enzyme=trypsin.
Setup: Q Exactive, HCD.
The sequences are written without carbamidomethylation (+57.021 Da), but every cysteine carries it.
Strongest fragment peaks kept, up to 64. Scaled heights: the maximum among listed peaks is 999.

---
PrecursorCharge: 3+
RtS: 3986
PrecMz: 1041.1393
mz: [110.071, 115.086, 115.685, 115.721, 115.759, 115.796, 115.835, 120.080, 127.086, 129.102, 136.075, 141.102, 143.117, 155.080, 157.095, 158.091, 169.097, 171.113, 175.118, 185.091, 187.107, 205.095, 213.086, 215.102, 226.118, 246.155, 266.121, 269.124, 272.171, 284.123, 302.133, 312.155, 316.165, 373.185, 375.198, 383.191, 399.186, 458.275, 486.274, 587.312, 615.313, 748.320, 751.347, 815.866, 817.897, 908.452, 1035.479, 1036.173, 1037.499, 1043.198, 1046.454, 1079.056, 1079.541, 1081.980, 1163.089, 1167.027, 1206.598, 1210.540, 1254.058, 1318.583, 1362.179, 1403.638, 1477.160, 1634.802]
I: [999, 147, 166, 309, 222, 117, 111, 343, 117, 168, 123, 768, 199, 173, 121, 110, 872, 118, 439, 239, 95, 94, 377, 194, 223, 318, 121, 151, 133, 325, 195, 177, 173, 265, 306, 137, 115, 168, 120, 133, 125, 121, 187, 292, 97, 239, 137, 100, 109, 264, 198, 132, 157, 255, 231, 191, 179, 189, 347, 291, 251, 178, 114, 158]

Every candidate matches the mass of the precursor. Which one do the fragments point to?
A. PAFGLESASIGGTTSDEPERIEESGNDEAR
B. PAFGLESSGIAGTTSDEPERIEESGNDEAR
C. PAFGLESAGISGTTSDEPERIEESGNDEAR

B, i.e. PAFGLESSGIAGTTSDEPERIEESGNDEAR. A count of matched b and y ions gives 17 for A, 19 for B and 17 for C.

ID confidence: firm
Annotation:
120.080: F immonium
141.102: a2
143.117: int(GL-CO)
158.091: y1-NH3
169.097: b2
171.113: int(GL)
175.118: y1
205.095: int(FG)
246.155: y2
316.165: b3
373.185: b4
375.198: y3
458.275: a5
486.274: b5
615.313: b6
748.320: y7
751.347: y13++
815.866: y14++
1046.454: y19++
1081.980: y20++
1167.027: y22++
1210.540: y23++
1254.058: y24++
1318.583: y25++
1403.638: y27++
1477.160: y28++